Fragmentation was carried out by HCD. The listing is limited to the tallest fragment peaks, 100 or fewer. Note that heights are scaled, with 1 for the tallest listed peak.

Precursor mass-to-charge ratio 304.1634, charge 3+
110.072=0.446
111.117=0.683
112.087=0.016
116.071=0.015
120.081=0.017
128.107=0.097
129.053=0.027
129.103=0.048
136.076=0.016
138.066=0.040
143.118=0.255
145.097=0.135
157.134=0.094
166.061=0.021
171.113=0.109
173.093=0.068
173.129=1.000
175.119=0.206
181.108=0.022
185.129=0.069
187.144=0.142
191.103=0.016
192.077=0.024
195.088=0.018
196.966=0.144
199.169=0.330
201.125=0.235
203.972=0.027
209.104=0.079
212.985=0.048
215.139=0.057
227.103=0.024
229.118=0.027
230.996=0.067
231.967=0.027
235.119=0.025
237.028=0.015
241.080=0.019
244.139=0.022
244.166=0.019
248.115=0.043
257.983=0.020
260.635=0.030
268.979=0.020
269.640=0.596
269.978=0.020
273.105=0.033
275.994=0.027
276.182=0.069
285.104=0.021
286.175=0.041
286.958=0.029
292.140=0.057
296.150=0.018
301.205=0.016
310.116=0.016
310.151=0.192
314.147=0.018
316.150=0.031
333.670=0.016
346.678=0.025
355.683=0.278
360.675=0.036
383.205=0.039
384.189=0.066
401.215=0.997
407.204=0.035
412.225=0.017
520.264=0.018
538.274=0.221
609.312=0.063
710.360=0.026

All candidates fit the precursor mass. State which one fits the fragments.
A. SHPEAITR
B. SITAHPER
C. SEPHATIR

It is B, SITAHPER. Matched b and y ion counts: 2 for A, 9 for B and 2 for C.

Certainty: high
Fragment assignments: 173.129 (a2), 401.215 (y3), 269.640 (y4²⁺), 110.072 (H immonium), 355.683 (y6²⁺), 201.125 (b2), 538.274 (y4), 175.119 (y1), 310.151 (TAH internal), 187.144 (IT-CO internal), 145.097 (TA-CO internal), 209.104 (AH internal), 173.093 (TA internal), 384.189 (y3-NH3), 609.312 (y5), 215.139 (IT internal), 292.140 (TAH-H2O internal), 286.175 (ITA internal), 383.205 (y3-H2O), 407.204 (TAHP internal), 260.635 (y4-H2O²⁺), 710.360 (y6), 235.119 (HP internal), 346.678 (y6-H2O²⁺), 227.103 (PE internal), 181.108 (AH-CO internal), 520.264 (y4-H2O), 412.225 (y7²⁺), 112.087 (R-NH3 immonium)